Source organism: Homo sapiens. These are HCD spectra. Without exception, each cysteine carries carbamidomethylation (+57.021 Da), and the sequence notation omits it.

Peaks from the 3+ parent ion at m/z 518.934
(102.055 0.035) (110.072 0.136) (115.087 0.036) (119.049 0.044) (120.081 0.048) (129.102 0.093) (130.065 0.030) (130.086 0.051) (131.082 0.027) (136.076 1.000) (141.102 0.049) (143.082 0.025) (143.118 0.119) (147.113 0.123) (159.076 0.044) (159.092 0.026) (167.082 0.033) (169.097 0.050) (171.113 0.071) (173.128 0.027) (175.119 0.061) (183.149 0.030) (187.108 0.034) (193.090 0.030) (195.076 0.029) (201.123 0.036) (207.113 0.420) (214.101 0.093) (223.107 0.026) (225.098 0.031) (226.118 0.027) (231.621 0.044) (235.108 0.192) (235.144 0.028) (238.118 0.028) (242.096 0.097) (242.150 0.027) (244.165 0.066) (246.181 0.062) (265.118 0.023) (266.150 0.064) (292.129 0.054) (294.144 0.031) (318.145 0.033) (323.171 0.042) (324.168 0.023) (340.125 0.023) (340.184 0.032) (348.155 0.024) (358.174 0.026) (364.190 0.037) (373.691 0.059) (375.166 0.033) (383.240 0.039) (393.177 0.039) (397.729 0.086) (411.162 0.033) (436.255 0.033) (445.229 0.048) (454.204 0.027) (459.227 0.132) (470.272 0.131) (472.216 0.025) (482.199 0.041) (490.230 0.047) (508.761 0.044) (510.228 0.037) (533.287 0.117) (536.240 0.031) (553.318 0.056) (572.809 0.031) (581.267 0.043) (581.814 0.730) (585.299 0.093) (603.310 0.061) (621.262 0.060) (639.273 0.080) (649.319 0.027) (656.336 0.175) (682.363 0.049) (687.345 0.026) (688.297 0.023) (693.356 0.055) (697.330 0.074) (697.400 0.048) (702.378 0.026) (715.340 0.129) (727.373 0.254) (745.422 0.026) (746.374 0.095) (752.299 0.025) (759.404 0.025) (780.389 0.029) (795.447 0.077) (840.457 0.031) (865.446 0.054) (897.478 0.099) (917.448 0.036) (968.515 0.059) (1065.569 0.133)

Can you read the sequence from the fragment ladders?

Precursor at m/z 518.934 and 3+, hence neutral mass 1553.780 Da.

Reading from the C-terminal end, the y series starts at water plus a proton (19.018):
y1 147.113: +128.095 = K
y2 246.181: +99.068 = V
y3 383.240: +137.059 = H
y4 470.272: +87.032 = S
y5 585.299: +115.027 = D
y6 656.336: +71.037 = A
y7 727.373: +71.037 = A
y8 840.457: +113.084 = L/I
y9 897.478: +57.021 = G
y10 968.515: +71.037 = A
y11 1065.569: +97.054 = P
Gap between the last y ion and the whole peptide (MH+): 489.22 = a stretch that the mass alone does not identify

The b ladder begins at 1.007 (a proton) and is read from the N-terminus:
b2 235.108: +234.101 = a gap that could be A + Y, or F + S, or H + P
b3 292.129: +57.021 = G
b4 393.177: +101.048 = T
b5 490.230: +97.053 = P
b? 715.340: +225.110 = a gap that could be P + Q

Combined: <234.101>GTPPAGLAADSHVK. These steps give only the mass of each gap. L stands for leucine or isoleucine, which have the same mass.

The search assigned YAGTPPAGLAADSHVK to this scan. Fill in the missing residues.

234.101 Da is YA, whose residues add up to 234.100.
Peptide mass: 1553.784 Da (calculated).

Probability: 0.99
Peak labels: 110.072 -> H immonium | 115.087 -> int AA-CO | 129.102 -> y1-H2O | 130.086 -> y1-NH3 | 131.082 -> int GT-CO | 136.076 -> Y immonium | 141.102 -> int PA-CO | 143.082 -> int AA | 143.118 -> int GL-CO | 147.113 -> y1 | 159.076 -> int GT | 169.097 -> int PA | 171.113 -> int GL | 207.113 -> a2 | 225.098 -> int SH | 226.118 -> int PAG | 235.108 -> b2 | 242.150 -> int AGL | 246.181 -> y2 | 266.150 -> int PPA | 292.129 -> b3 | 323.171 -> int PPAG | 324.168 -> int SHV | 340.125 -> int DSH | 364.190 -> y7++ | 375.166 -> b4-H2O | 383.240 -> y3 | 393.177 -> b4 | 411.162 -> int ADSH | 436.255 -> int PPAGL | 470.272 -> y4 | 472.216 -> b5-H2O | 490.230 -> b5 | 533.287 -> y11++ | 572.809 -> y12-H2O++ | 581.814 -> y12++ | 585.299 -> y5 | 656.336 -> y6 | 687.345 -> a8 | 697.330 -> b8-H2O | 715.340 -> b8 | 727.373 -> y7 | 840.457 -> y8 | 897.478 -> y9 | 968.515 -> y10 | 1065.569 -> y11